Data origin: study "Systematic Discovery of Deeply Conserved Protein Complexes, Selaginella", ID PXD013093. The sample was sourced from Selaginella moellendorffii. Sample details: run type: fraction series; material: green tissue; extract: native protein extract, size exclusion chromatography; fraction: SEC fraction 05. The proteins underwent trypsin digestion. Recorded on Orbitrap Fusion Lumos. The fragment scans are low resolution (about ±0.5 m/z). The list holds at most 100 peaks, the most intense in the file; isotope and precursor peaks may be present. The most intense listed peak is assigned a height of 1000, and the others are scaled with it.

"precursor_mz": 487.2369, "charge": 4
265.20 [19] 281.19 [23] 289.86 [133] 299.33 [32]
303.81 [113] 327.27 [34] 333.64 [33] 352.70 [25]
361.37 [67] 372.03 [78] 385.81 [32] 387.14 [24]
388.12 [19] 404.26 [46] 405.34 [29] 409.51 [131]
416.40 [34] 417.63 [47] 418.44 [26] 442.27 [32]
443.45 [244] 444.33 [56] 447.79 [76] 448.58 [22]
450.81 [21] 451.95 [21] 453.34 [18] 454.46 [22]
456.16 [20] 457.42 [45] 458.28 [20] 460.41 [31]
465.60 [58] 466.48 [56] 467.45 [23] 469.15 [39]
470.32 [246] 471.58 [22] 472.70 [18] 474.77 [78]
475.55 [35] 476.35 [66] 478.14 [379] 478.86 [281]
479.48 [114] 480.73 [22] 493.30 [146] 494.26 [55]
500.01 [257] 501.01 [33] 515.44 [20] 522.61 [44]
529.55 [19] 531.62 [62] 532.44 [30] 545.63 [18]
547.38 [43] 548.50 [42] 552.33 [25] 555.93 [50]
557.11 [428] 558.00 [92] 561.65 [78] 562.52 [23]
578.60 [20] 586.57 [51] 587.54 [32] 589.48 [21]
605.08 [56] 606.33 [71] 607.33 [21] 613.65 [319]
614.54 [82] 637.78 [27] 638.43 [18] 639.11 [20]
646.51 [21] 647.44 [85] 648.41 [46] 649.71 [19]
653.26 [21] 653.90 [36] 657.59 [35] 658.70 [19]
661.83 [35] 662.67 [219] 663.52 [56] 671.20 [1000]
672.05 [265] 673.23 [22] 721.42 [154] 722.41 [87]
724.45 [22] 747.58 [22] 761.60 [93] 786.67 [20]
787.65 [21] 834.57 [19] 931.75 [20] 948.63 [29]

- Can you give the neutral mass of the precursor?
  1944.918 Da, obtained as 4 × (m/z − 1.00728).

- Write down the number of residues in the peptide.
  The peptide is 17 residues long.

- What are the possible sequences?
  TYNNIDLNLDADHGDKK - 99%

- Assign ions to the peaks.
  b5^2+ at 303.81, y11^3+ at 409.51, y8^2+ at 443.45, b4 at 493.30, b4 iso1 at 494.26, y9^2+ at 500.01, y10^2+ at 557.11, b5 at 606.33, b5 iso1 at 607.33, y11^2+ at 613.65, y12^2+ at 671.20, b6 at 721.42, b6 iso1 at 722.41

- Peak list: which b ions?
  b4, b5 and b6.